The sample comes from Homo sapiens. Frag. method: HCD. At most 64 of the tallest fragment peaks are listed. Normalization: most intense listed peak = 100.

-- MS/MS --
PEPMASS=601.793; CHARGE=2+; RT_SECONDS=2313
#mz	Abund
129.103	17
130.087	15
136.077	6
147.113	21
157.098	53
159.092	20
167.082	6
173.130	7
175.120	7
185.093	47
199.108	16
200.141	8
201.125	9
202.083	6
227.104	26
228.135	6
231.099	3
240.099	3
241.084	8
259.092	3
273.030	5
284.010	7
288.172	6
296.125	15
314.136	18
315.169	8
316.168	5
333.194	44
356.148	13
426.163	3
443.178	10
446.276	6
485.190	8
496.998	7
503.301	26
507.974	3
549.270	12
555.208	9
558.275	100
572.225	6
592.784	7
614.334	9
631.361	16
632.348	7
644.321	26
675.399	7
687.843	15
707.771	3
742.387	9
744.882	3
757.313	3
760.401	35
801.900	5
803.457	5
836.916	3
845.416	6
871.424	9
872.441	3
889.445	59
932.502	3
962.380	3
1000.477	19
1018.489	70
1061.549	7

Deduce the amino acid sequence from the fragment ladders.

The precursor has m/z 601.793 and charge 2+, which gives a neutral mass of 1201.571 Da.

From the C-terminus, the y series, with water plus one proton (19.018) as its origin:
y1 147.113: +128.095 = K
y2 333.194: +186.081 = W
y3 446.276: +113.082 = L/I
y4 503.301: +57.025 = G
y5 631.361: +128.060 = Q
y6 760.401: +129.040 = E
y7 889.445: +129.044 = E
y8 1018.489: +129.044 = E
Mass difference, last y ion to MH+: 184.09 = a gap that may be P + S (this step gives no order)

b ladder (N-terminus first), start = proton (1.007):
b2 185.093: +184.086 = a gap that may be P + S (this step gives no order)
b3 314.136: +129.043 = E
b4 443.178: +129.042 = E
b5 572.225: +129.047 = E
b7 757.313: +185.088 = a gap that may be A + N, or G + Q (this step gives no order)
Taking water and the last b ion from MH+ leaves 427.26 = residues not identified by this step

Sequence with mass gaps: [184.086]EEEQGLWK. Mass does not tell L from I, so L stands for either.

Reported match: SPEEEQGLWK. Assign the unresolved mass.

The gap of 184.086 is SP, calculated 184.085.
Calculated mass 1201.562 Da; observed 1201.571 Da.

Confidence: 99%
What each peak is: 129.10 -> y(1)-H2O+, 130.09 -> y(1)-NH3+, 147.11 -> y(1)+, 157.10 -> a(2)+, 159.09 -> imm W, 167.08 -> b(2)-H2O+, 185.09 -> b(2)+, 199.11 -> internal PE-CO, 227.10 -> internal PE, 231.10 -> internal EE-CO, 241.08 -> internal EE-H2O, 259.09 -> internal EE, 296.13 -> b(3)-H2O+, 314.14 -> b(3)+, 316.17 -> y(2)-NH3+, 333.19 -> y(2)+, 356.15 -> internal PEE, 443.18 -> b(4)+, 446.28 -> y(3)+, 485.19 -> internal PEEE, 503.30 -> y(4)+, 549.27 -> y(9)-H2O++, 558.28 -> y(9)++, 572.23 -> b(5)+, 592.78 -> precursor-H2O++, 614.33 -> y(5)-NH3+, 631.36 -> y(5)+, 742.39 -> y(6)-H2O+, 757.31 -> b(7)+, 760.40 -> y(6)+, 871.42 -> y(7)-H2O+, 889.45 -> y(7)+, 1000.48 -> y(8)-H2O+, 1018.49 -> y(8)+